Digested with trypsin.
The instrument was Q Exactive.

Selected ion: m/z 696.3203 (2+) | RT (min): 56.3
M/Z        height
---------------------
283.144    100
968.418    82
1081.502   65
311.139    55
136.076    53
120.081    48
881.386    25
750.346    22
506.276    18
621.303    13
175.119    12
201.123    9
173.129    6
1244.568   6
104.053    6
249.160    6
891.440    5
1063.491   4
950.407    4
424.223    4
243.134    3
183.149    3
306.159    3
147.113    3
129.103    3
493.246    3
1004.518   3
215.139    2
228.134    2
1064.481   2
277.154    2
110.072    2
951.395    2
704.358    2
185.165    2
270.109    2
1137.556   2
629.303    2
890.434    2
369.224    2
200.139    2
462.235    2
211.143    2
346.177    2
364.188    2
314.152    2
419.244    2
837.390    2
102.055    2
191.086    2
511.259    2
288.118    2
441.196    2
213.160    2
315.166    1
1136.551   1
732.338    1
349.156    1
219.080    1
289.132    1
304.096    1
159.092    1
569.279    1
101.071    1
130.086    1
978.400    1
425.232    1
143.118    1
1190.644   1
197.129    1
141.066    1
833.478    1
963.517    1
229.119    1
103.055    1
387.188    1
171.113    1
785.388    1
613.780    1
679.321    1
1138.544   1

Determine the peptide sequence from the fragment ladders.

Given a precursor m/z of 696.3203 and a charge of 2+, the neutral mass equals 1390.626 Da.

y-ion ladder, read starting at the C-terminus, from H2O plus a proton (19.018):
y1 175.119: +156.101 = R
y2 306.159: +131.040 = M
y3 419.244: +113.085 = L/I
y4 506.276: +87.032 = S
y5 621.303: +115.027 = D
y6 750.346: +129.043 = E
y7 881.386: +131.040 = M
y8 968.418: +87.032 = S
y9 1081.502: +113.084 = L/I
y10 1244.568: +163.066 = Y
Spacing between the final y ion and MH+: 147.07 = F

b ladder as read from the N-terminus, with a proton (1.007) as the base:
b2 311.139: +310.132 = a gap that fits F + Y (order open)
b3 424.223: +113.084 = L/I
b4 511.259: +87.036 = S

The matching peptide is FYLSMEDSLMR; 1390.626 Da is its calculated mass. The masses do not tell L from I, so that choice is not read from the ladders.

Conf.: 99%
What each peak is: E immonium = 102.055, M immonium = 104.053, F immonium = 120.081, Y immonium = 136.076, internal-LS-28 = 173.129, y1 = 175.119, internal-SM-28 = 191.086, internal-LS = 201.123, internal-SM = 219.080, internal-YL-28 = 249.160, internal-YL = 277.154, a2 = 283.144, y2-17 = 289.132, y2 = 306.159, b2 = 311.139, internal-YLS-18 = 346.177, internal-YLS = 364.188, y3 = 419.244, b3 = 424.223, b3+i = 425.232, y7^2 = 441.196, b4-18 = 493.246, y4 = 506.276, b4 = 511.259, y10-18^2 = 613.780, y5 = 621.303, y6-18 = 732.338, y6 = 750.346, y7 = 881.386, y8-18 = 950.407, y8-17 = 951.395, y8 = 968.418, y9-18 = 1063.491, y9-17 = 1064.481, y9 = 1081.502, y10 = 1244.568